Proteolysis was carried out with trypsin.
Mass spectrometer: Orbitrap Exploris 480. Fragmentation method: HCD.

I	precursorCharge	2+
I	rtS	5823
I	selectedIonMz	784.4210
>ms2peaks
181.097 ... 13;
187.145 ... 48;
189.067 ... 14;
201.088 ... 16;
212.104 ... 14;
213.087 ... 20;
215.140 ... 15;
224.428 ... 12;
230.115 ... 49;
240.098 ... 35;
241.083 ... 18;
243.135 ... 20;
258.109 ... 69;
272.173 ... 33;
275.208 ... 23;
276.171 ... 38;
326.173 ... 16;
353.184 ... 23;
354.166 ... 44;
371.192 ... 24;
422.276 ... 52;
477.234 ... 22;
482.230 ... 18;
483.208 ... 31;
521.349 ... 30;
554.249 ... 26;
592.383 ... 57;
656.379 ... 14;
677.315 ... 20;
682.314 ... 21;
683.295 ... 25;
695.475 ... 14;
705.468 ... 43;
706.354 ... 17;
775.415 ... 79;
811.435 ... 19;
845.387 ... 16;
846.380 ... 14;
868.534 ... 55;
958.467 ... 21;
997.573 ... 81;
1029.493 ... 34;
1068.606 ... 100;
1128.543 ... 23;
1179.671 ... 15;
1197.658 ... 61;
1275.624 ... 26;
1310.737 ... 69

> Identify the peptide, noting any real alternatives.
1. QELEAEYLAVFKK: 0.99

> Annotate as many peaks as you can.
y2 275.208, y3 422.276, y4 521.349, y5 592.383, y6 705.468, y7 868.534, y8 997.573, y9 1068.606, y10 1197.658, y11 1310.737, b2 258.109, b3 371.192, b2-H2O 240.098, b2-NH3 241.083, b3-H2O 353.184, b3-NH3 354.166, b4-H2O 482.230, b4-NH3 483.208, b5-NH3 554.249, b6-NH3 683.295, b9-H2O 1029.493, b11-H2O 1275.624, a2 230.115, parent-H2O++ 775.415, EA internal 201.088, EL-CO internal 215.140, EL internal 243.135, FK internal 276.171, AEYL internal 477.234

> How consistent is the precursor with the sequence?
We calculate m/z 784.4220, so the error is -1.2 ppm.

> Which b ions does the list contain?
b2 and b3.